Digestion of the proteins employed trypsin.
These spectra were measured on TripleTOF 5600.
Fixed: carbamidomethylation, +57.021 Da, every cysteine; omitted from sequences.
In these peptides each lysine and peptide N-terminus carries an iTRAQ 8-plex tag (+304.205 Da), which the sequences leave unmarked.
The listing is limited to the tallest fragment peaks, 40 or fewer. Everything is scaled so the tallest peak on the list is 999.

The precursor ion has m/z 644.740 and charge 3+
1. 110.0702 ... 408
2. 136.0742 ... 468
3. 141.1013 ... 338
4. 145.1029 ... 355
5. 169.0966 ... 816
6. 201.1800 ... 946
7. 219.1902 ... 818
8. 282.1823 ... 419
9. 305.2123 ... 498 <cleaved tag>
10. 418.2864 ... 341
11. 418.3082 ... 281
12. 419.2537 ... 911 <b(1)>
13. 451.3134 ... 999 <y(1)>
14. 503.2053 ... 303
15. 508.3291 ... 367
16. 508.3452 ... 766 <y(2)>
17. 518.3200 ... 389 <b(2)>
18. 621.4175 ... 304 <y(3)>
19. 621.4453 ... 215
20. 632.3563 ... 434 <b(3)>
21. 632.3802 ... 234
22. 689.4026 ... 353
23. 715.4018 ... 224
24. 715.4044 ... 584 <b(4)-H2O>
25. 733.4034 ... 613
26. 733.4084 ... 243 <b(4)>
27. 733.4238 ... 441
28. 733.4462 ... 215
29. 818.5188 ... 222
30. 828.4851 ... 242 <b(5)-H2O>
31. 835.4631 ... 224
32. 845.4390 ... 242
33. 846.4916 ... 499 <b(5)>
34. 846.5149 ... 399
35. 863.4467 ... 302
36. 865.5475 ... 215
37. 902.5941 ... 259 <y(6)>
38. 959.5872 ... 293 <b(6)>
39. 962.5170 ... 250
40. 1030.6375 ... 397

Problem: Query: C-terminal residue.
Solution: It is lysine (K).

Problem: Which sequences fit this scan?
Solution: NVNTIIAPALIGK (confidence 99%)

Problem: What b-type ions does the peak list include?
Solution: b1, b2, b3, b4, b5 and b6.

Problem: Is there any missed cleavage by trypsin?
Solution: Count: 0.

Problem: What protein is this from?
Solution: phosphopyruvate hydratase (Ahy_B06g082926, A0A444YP26), residues 69 to 81 (not unique: other genes encoding it, 1).